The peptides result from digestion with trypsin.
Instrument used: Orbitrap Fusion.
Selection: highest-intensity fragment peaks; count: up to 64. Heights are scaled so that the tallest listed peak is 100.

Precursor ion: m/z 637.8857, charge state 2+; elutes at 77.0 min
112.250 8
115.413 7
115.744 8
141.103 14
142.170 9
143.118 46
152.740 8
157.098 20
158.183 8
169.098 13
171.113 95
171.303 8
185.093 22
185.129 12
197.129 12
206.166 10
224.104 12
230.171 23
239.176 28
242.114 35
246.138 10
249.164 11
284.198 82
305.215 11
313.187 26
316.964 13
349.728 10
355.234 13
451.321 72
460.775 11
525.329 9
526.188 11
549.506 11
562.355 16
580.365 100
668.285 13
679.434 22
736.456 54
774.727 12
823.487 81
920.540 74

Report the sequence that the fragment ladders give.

A neutral mass of 1273.757 Da follows from the precursor at m/z 637.8857 with charge 2+.

y ladder, starting at 19.018 for water plus a proton, read from the C-terminus:
y1 451.321: +432.303 = K(+304.21)
y2 580.365: +129.044 = E
y3 679.434: +99.069 = V
y4 736.456: +57.022 = G
y5 823.487: +87.031 = S
y6 920.540: +97.053 = P
Remainder from the last y ion to MH+: 354.22 = a stretch that the mass alone does not identify

b-ion ladder, read starting at the N-terminus, from a single proton (1.007):
b2 171.113: +170.106 = a gap that may be A + V, or G + L/I (this step gives no order)
b3 284.198: +113.085 = L/I
b4 355.234: +71.036 = A

That gives {170.106}LAPSGVEK(+304.21); these steps do not settle the rest. Leu and Ile weigh the same, so both are written L.

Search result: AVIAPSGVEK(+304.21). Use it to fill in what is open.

170.106 = AV (calculated 170.106)
The peptide's calculated mass is 1273.757 Da.

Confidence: 99%
Ions assigned: 580.365 (y2), 171.113 (b2), 284.198 (b3), 823.487 (y5), 920.540 (y6), 451.321 (y1), 736.456 (y4), 143.118 (a2), 242.114 (internal PSG), 679.434 (y3), 185.093 (internal PS), 157.098 (internal GV), 562.355 (y2-H2O), 141.103 (internal AP-CO), 169.098 (internal AP), 355.234 (b4), 224.104 (internal PSG-H2O), 185.129 (internal IA), 305.215 (tag ion), 460.775 (y6(2+))